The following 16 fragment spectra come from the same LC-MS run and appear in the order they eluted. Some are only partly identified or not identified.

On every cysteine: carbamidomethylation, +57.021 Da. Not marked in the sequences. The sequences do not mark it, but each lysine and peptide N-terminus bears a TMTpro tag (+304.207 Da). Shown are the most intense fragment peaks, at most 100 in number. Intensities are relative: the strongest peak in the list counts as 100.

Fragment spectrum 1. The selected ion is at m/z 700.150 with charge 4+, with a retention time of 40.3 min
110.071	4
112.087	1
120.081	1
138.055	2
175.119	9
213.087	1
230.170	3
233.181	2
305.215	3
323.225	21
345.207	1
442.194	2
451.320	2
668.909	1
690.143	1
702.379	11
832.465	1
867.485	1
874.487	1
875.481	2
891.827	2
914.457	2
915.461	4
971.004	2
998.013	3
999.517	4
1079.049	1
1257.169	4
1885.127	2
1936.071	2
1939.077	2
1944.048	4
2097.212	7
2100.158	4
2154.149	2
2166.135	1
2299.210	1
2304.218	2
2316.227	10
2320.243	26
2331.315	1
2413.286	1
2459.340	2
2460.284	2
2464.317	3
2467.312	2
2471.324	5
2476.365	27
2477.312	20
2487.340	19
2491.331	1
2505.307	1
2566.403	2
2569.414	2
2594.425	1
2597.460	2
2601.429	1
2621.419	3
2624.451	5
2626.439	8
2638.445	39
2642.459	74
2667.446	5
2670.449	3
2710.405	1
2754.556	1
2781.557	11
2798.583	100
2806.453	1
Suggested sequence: no confident match
Neutral mass: 2796.571 Da

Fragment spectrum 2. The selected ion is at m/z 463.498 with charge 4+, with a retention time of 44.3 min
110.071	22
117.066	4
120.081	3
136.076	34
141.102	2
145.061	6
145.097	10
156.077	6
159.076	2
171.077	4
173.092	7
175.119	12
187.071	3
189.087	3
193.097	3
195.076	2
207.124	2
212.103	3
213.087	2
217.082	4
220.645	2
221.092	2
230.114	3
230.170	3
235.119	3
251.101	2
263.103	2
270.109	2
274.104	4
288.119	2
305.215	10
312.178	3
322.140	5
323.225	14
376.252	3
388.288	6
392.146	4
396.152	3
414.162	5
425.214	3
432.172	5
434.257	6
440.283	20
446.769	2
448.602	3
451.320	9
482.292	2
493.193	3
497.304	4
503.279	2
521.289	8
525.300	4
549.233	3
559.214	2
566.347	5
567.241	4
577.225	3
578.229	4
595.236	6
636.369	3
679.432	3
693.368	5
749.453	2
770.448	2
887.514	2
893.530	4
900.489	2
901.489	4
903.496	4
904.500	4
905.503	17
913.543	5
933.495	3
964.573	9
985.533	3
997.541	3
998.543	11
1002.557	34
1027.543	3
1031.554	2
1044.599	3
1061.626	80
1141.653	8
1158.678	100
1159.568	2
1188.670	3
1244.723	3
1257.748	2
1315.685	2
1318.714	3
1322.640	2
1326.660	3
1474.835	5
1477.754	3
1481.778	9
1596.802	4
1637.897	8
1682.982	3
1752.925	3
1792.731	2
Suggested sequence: unidentified
Neutral mass: 1849.963 Da

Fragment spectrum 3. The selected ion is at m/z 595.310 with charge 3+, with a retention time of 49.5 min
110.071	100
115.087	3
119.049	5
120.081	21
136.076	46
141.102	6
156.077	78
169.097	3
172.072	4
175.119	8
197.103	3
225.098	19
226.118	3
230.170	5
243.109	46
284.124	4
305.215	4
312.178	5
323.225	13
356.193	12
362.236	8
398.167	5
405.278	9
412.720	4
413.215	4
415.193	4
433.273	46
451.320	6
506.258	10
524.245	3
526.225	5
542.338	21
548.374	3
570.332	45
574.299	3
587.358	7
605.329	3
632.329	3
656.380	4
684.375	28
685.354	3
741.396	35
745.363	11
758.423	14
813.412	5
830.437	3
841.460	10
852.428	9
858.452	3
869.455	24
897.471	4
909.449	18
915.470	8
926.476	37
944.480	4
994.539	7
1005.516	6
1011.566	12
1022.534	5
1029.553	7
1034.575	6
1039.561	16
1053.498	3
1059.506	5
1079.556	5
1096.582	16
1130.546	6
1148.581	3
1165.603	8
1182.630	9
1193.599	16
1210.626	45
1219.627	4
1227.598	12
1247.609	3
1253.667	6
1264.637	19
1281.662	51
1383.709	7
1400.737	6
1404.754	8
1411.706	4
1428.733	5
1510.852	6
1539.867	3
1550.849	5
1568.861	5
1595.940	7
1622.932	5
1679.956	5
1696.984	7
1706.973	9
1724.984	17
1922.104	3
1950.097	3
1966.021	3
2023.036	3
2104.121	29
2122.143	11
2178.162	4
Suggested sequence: not identified
Neutral mass: 1782.908 Da

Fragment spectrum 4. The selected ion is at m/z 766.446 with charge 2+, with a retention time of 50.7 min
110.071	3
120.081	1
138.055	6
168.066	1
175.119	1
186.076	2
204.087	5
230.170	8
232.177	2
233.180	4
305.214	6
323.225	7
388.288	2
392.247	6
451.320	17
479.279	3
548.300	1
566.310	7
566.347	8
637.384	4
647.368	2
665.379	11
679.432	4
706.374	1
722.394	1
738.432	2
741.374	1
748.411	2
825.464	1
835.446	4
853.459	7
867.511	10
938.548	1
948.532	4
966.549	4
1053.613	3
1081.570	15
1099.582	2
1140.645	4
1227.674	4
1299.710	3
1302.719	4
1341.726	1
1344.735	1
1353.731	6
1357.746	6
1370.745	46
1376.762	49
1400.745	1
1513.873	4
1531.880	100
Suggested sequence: SSSVTSIDK (0.95)
Bond coverage: 7 of 8
Taxon: Rattus norvegicus
Neutral mass: 1530.877 Da
Explained peaks: {"451.320": "y1", "566.347": "y2", "679.432": "y3", "867.511": "y5", "1053.613": "y7", "1140.645": "y8", "392.247": "b1", "479.279": "b2", "566.310": "b3", "665.379": "b4", "853.459": "b6", "966.549": "b7", "1081.570": "b8", "548.300": "b3-H2O", "647.368": "b4-H2O", "748.411": "b5-H2O", "835.446": "b6-H2O", "948.532": "b7-H2O", "637.384": "a4", "825.464": "a6", "938.548": "a7", "1531.880": "parent", "305.214": "whole tag"}

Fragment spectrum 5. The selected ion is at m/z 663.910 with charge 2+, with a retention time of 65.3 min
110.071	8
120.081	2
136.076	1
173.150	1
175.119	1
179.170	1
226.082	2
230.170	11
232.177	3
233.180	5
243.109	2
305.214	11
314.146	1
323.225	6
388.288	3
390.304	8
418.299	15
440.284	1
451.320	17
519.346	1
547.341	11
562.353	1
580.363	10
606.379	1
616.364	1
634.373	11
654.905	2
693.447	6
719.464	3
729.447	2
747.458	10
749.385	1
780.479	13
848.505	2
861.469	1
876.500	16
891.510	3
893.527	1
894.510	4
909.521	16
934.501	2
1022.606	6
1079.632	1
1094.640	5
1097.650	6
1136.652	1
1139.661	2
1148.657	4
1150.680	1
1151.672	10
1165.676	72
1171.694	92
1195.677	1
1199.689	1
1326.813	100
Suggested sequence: unknown
Neutral mass: 1325.805 Da

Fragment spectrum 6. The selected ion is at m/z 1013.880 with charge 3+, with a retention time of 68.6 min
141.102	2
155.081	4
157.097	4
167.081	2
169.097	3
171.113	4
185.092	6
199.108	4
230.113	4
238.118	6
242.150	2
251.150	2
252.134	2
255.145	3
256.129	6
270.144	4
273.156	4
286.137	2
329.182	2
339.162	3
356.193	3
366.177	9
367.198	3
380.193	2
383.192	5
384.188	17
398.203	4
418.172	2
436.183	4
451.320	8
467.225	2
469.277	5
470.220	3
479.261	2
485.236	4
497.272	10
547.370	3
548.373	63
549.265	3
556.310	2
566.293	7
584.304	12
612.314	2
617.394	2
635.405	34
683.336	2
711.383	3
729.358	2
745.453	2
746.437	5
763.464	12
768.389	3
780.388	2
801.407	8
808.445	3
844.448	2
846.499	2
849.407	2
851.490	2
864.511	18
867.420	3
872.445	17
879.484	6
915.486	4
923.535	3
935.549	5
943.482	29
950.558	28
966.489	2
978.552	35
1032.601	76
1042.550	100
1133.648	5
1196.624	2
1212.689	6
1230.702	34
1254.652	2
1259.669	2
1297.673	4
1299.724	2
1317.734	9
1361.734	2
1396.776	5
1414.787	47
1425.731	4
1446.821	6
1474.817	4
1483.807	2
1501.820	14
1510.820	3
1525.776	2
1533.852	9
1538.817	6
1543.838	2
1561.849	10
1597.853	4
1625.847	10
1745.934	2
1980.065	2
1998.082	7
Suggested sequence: none found
Neutral mass: 3038.618 Da

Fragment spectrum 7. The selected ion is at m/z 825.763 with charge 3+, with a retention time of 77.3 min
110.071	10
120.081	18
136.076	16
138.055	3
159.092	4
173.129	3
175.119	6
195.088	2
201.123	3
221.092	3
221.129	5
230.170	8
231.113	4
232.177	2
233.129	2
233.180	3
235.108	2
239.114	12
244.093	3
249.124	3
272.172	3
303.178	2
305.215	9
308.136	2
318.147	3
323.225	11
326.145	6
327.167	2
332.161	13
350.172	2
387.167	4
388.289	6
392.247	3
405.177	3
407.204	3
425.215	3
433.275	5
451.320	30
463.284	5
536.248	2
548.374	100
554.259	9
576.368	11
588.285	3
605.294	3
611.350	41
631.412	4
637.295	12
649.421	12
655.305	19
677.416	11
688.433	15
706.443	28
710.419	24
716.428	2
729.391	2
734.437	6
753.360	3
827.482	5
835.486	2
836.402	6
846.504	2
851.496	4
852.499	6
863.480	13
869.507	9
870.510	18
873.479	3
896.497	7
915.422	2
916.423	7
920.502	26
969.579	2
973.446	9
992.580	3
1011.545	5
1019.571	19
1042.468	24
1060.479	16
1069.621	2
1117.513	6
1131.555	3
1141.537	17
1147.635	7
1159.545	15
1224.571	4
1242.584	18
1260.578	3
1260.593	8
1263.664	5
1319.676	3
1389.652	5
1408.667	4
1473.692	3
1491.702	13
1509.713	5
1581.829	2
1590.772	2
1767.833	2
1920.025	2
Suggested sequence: no reliable match
Neutral mass: 2474.267 Da

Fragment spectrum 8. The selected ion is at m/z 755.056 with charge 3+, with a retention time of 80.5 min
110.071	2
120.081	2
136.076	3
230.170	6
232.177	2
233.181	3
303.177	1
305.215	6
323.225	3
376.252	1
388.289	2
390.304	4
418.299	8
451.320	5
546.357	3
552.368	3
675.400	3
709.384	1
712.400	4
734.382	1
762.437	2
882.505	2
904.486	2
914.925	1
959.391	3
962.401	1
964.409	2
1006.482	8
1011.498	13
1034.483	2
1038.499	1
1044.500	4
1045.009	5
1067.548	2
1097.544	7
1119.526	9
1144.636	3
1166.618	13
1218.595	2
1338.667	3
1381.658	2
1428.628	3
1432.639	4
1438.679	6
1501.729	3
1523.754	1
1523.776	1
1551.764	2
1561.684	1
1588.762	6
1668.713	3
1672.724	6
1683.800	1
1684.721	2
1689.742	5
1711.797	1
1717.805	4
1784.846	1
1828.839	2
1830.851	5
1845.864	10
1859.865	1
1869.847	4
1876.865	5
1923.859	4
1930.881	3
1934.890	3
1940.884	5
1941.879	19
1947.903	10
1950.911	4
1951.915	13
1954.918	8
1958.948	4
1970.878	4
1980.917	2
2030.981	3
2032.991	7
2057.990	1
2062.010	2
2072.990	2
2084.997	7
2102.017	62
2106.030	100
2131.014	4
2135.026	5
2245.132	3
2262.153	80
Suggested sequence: not identified
Neutral mass: 2262.146 Da

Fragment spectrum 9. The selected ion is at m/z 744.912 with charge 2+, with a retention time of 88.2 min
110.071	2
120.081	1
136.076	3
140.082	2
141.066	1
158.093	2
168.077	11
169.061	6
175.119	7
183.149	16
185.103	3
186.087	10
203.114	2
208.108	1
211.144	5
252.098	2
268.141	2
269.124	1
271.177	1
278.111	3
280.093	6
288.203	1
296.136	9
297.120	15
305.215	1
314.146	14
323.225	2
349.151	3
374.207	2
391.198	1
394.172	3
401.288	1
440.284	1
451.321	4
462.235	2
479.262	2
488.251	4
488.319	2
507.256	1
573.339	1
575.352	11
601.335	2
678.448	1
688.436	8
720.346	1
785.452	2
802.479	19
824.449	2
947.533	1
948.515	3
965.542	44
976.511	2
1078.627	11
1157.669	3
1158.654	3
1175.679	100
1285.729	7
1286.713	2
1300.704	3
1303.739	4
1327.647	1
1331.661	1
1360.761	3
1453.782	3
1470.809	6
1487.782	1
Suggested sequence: unidentified
Neutral mass: 1487.809 Da

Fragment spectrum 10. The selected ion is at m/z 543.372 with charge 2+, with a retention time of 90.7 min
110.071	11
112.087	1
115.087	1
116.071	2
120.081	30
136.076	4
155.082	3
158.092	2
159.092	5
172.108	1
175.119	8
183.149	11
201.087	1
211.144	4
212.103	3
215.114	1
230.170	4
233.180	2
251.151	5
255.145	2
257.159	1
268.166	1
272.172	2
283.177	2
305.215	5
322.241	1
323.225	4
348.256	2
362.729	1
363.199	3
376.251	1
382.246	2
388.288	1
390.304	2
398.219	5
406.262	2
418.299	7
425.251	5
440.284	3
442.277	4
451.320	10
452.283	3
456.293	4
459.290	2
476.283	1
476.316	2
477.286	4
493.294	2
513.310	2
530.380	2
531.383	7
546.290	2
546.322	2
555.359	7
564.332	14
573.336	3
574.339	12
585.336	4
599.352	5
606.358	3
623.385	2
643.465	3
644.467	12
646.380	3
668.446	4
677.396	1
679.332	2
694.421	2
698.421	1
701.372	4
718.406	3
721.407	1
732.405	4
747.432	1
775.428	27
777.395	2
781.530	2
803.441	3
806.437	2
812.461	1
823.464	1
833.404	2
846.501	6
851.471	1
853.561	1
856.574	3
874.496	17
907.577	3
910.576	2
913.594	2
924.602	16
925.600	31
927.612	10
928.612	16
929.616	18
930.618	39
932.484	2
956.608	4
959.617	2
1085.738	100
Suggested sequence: no confident match
Neutral mass: 1084.729 Da

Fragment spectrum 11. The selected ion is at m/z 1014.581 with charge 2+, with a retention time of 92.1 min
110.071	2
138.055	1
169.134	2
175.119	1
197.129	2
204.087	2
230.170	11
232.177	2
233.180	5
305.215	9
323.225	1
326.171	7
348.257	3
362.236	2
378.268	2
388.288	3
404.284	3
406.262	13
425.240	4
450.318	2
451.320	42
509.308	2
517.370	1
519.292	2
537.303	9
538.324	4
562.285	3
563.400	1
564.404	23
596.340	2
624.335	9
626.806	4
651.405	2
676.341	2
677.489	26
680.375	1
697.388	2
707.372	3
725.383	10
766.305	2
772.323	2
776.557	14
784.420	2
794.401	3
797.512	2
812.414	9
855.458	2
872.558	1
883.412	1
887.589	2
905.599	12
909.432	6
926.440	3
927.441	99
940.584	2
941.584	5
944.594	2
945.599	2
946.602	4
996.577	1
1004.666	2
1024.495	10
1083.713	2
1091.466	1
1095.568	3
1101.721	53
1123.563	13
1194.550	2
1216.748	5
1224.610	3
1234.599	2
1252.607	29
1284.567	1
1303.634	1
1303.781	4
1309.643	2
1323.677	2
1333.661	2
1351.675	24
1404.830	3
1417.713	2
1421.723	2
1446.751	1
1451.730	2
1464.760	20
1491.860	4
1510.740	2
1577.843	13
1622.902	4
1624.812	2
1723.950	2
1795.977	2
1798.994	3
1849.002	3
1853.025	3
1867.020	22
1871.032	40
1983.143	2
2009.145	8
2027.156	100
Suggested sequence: TMSTSDPVEVLIK (0.99)
Bond coverage: 12 of 12
Taxon: Rattus norvegicus
Neutral mass: 2027.147 Da
Explained peaks: {"451.320": "y1", "564.404": "y2", "677.489": "y3", "776.557": "y4", "905.599": "y5", "1004.666": "y6", "1101.721": "y7", "1216.748": "y8", "1303.781": "y9", "1404.830": "y10", "1491.860": "y11", "1622.902": "y12", "406.262": "b1", "537.303": "b2", "624.335": "b3", "725.383": "b4", "812.414": "b5", "927.441": "b6", "1024.495": "b7", "1123.563": "b8", "1252.607": "b9", "1351.675": "b10", "1464.760": "b11", "1577.843": "b12", "887.589": "y5-H2O", "1083.713": "y7-H2O", "519.292": "b2-H2O", "707.372": "b4-H2O", "794.401": "b5-H2O", "909.432": "b6-H2O", "1234.599": "b9-H2O", "1333.661": "b10-H2O", "1446.751": "b11-H2O", "378.268": "a1", "509.308": "a2", "596.340": "a3", "697.388": "a4", "784.420": "a5", "1095.568": "a8", "1224.610": "a9", "1323.677": "a10", "169.134": "int. PV-CO", "197.129": "int. PV", "326.171": "int. PVE", "425.240": "int. PVEV", "538.324": "int. PVEVL", "651.405": "int. PVEVLI", "305.215": "whole tag"}

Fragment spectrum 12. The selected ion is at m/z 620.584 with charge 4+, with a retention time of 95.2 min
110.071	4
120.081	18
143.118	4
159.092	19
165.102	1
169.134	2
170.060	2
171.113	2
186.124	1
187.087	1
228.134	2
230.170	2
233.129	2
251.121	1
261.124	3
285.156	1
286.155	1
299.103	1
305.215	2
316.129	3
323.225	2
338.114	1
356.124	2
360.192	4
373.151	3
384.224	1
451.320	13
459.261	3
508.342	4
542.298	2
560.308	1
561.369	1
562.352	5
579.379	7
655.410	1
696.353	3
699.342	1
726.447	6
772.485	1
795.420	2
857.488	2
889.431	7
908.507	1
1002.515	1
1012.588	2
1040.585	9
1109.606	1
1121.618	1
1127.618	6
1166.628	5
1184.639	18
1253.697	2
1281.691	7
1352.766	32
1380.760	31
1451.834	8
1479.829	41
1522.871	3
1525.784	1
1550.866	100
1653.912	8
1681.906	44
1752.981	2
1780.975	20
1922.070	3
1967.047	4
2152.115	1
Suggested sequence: no confident match
Neutral mass: 2478.307 Da

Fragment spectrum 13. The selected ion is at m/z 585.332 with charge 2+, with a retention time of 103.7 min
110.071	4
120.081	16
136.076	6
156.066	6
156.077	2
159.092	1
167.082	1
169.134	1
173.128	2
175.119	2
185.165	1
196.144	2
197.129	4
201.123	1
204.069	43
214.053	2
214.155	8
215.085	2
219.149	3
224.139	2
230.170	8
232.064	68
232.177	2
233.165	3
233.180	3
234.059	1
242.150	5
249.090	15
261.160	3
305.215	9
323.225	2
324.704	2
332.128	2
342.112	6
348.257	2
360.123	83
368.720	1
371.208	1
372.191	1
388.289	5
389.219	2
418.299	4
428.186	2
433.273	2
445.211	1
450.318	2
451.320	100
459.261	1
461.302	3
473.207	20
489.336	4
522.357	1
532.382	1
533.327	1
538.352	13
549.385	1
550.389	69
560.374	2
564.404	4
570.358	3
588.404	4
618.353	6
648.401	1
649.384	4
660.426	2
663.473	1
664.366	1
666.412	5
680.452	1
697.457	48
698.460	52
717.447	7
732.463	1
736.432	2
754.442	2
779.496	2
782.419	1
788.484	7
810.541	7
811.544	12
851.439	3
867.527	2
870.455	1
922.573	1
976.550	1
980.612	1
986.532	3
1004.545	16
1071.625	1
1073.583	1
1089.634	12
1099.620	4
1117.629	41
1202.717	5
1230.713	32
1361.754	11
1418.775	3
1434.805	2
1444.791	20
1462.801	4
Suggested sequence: not identified
Neutral mass: 1168.649 Da

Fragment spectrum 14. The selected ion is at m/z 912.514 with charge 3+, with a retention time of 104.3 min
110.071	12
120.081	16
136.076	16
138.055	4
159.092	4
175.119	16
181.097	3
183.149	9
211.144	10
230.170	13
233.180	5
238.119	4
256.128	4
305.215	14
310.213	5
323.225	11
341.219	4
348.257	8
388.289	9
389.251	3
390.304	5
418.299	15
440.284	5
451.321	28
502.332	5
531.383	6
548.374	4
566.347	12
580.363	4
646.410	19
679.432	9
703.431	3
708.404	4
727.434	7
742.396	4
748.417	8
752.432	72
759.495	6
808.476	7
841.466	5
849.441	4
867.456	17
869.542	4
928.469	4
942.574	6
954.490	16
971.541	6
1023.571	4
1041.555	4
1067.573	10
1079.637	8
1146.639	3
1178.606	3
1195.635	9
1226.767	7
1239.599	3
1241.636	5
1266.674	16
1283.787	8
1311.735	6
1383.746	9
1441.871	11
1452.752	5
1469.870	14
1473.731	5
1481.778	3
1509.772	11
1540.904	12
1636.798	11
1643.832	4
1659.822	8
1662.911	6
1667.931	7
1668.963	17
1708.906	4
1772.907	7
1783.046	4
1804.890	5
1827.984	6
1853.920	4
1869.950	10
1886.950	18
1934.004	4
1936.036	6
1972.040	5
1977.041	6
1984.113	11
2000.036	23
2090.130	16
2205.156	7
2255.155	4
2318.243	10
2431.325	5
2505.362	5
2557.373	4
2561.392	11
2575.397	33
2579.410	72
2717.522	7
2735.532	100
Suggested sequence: unidentified
Neutral mass: 2734.520 Da

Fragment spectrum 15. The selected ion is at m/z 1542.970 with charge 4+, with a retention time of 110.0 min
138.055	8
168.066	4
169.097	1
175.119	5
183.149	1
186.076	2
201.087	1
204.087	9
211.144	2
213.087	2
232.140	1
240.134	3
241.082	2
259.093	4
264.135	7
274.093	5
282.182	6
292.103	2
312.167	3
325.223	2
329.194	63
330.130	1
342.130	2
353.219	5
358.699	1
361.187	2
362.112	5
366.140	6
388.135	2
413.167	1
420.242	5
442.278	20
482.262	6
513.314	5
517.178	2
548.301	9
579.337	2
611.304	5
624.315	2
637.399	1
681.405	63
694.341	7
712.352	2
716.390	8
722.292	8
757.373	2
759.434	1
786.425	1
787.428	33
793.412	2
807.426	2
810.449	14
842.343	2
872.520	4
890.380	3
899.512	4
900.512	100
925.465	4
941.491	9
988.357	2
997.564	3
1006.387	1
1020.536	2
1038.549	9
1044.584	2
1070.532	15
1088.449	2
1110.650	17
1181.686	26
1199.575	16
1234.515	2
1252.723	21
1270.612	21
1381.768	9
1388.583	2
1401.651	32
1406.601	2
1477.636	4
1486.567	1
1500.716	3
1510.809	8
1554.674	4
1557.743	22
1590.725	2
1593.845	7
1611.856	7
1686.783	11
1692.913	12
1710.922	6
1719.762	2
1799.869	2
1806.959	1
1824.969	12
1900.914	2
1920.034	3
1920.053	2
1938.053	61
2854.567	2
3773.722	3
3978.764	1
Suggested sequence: unassigned
Neutral mass: 6167.851 Da

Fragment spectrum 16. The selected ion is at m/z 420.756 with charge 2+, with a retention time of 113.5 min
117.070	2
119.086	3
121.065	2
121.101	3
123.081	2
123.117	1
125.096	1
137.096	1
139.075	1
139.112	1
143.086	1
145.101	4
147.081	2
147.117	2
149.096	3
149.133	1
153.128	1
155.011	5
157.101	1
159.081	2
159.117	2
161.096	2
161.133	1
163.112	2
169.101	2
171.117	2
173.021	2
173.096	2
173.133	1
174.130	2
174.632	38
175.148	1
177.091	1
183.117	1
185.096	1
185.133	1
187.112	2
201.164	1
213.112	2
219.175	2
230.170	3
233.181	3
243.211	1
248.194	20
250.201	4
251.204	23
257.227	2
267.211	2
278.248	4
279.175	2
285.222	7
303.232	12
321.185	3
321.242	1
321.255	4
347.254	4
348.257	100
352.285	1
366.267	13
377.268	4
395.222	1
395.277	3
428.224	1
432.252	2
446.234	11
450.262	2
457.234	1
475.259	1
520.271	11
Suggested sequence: not identified
Neutral mass: 839.497 Da

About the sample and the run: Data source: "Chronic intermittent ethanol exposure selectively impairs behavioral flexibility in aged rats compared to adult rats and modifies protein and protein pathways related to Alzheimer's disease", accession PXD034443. The sample under study is from Rattus norvegicus. The sample: material: hippocampus; time: young adult (8 weeks old at start); tmt mix: ethanol gavage and water gavage rats; fraction: 2. Enzyme used for proteolysis: trypsin. Data acquired on Q Exactive HF.